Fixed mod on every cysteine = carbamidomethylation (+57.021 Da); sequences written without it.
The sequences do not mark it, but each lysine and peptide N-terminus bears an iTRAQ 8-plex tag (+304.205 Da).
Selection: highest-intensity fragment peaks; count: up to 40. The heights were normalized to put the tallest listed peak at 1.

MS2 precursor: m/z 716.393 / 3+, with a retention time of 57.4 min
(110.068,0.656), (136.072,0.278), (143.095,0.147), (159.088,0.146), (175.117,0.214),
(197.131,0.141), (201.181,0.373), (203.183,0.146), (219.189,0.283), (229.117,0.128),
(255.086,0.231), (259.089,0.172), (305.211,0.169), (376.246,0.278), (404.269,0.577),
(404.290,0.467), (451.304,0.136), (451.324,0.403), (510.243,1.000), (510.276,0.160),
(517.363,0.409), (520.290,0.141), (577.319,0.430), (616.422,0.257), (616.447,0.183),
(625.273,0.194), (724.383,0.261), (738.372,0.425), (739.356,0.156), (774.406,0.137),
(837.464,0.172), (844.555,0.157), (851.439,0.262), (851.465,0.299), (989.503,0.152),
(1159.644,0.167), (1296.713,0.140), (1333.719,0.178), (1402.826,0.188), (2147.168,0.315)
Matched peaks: 175.117 = y1, 510.243 = y4, 625.273 = y5, 738.372 = y6, 851.439 = y7, 517.363 = b2, 616.422 = b3, 844.555 = b5, 1159.644 = b8, 1296.713 = b9, 110.068 = imm H, 305.211 = cleaved tag
Sequence: VLVLDEADHLLDMGFR (99%)
Modified residues: only the fixed ones
Calculated monoisotopic mass: 2146.1399 Da
Backbone bonds with an ion: 9 of 15
Order not shown by the fragments: V1-L2, L4-D5, E6-D8, M13-F15

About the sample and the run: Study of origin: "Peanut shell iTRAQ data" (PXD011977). The sample comes from Arachis hypogaea. Recorded for this sample: run type: fraction series; material: shell; extract: high-pH reversed-phase peptide fraction; itraq channels: mixed treatment conditions. Protease for the digest: trypsin. The peptides were measured on TripleTOF 5600.